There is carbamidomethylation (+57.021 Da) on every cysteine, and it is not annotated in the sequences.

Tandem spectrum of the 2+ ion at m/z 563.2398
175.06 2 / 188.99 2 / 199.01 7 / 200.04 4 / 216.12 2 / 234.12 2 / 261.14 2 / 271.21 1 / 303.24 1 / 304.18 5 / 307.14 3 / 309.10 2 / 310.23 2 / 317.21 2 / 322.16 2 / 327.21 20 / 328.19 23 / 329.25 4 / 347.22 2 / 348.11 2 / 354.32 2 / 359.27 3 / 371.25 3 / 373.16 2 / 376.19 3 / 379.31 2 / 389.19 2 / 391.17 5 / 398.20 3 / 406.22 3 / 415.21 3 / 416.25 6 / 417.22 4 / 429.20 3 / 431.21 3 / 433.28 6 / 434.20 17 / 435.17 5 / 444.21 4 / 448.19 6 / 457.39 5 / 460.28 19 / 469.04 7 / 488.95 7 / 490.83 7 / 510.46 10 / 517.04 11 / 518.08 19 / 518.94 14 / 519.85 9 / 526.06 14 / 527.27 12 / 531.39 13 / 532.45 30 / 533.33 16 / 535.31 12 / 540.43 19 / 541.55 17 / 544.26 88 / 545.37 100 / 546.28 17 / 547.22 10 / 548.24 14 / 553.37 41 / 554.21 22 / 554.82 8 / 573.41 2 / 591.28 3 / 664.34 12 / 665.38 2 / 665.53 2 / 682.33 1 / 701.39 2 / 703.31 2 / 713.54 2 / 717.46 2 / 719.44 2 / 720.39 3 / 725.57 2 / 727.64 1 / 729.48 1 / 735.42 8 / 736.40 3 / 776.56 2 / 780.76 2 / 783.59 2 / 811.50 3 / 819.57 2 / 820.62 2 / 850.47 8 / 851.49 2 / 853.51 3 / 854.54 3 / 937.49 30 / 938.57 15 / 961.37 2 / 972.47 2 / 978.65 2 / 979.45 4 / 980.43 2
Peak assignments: y2 +CK at 307.14 | y3 +V at 406.22 | y4 +E at 535.31 | y5 +E at 664.34 | y6 +A at 735.42 | y7 +D at 850.47 | y8 +S at 937.49 | b4 at 391.17 | b6 +AE at 591.28 | b7 +E at 720.39 | b9 +VC at 979.45 | y3-NH3 at 389.19 | b4-H2O at 373.16 | b5-H2O at 444.21 | b6-H2O at 573.41 | a5 at 434.20 | y5 isotope at 665.38 | y6 isotope at 736.40 | y7 isotope at 851.49 | y8 isotope at 938.57 | b9 isotope at 980.43
Call: TSSDAEEVCK
Match probability: 99%
Modified residues: only the fixed ones | Mass error: -0.5 ppm | Matched intensity: 16% | Bond coverage: 8 of 9 | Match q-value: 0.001 | Precursor neutral mass: 1124.465 Da | Stretches of unproven order: T1-S2

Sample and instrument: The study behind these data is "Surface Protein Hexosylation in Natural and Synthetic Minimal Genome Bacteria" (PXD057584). Species listed for the study: Mycoplasmoides genitalium G37 and Mycoplasma mycoides subsp. capri str. GM12. Experimental condition: strain: JCVI-Syn3A; material: membrane-enriched cell fraction; genotype: synthetic minimal genome; medium: SP4 medium with 3 mg/mL maltose; time: stationary phase; extract: trypsin/Lys-C digest, C18 cleanup. Digestion enzyme: trypsin. The measurements were made on LTQ Orbitrap Velos Pro. Fragment m/z values are accurate only to about 0.5.